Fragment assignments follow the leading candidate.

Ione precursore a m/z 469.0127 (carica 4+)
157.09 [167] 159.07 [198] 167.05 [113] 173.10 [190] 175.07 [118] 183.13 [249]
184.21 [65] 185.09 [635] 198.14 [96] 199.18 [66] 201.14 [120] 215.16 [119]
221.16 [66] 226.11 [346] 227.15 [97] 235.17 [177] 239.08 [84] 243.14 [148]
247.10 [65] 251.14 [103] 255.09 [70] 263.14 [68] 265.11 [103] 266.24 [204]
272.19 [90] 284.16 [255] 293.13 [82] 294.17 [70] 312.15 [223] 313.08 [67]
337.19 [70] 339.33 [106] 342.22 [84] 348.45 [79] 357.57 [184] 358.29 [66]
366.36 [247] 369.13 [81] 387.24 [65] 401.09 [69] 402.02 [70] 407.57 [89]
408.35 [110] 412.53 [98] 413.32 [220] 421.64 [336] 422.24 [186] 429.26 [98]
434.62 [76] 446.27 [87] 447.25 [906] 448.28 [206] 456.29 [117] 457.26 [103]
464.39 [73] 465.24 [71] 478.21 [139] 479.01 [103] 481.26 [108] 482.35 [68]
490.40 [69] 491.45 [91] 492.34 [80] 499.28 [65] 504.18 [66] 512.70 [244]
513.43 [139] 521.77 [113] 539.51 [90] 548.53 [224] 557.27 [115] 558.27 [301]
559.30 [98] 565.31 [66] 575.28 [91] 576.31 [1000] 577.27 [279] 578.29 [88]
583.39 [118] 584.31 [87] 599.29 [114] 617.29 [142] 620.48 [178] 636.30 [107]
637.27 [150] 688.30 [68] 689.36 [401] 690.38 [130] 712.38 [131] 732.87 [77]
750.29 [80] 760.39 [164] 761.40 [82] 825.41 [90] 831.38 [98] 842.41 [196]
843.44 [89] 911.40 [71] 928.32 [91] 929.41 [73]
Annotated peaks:
167.05	y1-H2O+
185.09	y1+
284.16	y2+
387.24	b3+
421.64	b7++
429.26	y3-H2O+
447.25	y3+
448.28	y3+ isotope
478.21	b8++
521.77	b9++
557.27	b10++
576.31	y4+
577.27	y4+ isotope
599.29	b5-H2O+
617.29	b5+
689.36	y5+
690.38	y5+ isotope
760.39	y6+
761.40	y6+ isotope
825.41	b7-NH3+
831.38	y7+
842.41	b7+
843.44	b7+ isotope
Hits:
  K[+8.0142]IHTEPQLSAALEYVR[+10.0083]: high
Elemental formula: C71[13C]12H135N17[15N]6O25
Monoisotopic mass: 1872.0224 Da
Backbone bonds with an ion: 11 of 15
Protein match: Glutamine--tRNA ligase (QARS1, P47897)
Position in protein: 80-95
Organism: Homo sapiens
Observed mass: 1872.022 Da

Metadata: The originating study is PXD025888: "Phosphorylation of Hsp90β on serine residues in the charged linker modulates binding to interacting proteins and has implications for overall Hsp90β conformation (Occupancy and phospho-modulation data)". Origin (species): Homo sapiens. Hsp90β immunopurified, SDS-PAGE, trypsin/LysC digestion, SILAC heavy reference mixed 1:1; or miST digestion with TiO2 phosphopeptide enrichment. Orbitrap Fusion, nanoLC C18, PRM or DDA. Instrument: Orbitrap Fusion. Fragment m/z values are accurate only to about 0.5.